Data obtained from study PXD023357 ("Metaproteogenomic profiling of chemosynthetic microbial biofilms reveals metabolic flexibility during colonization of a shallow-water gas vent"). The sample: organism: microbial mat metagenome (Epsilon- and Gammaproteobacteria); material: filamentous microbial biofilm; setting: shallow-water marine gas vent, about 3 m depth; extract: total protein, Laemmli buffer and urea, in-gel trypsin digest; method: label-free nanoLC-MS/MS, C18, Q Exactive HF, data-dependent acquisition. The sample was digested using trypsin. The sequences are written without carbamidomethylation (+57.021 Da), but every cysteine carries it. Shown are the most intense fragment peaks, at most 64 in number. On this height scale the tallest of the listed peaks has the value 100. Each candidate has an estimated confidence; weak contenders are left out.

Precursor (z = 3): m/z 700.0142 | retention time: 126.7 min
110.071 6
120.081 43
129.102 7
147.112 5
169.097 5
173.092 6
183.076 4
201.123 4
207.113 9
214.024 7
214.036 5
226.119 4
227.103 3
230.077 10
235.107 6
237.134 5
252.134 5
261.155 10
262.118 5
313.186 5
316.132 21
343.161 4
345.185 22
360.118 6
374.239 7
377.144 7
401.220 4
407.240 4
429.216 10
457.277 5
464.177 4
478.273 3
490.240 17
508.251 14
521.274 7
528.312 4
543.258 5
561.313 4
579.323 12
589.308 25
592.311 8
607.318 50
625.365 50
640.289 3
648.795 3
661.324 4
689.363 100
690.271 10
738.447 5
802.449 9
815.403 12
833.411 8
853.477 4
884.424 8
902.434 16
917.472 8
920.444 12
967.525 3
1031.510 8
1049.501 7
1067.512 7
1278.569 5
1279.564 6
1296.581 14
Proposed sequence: no confident match
Precursor neutral mass: 2097.021 Da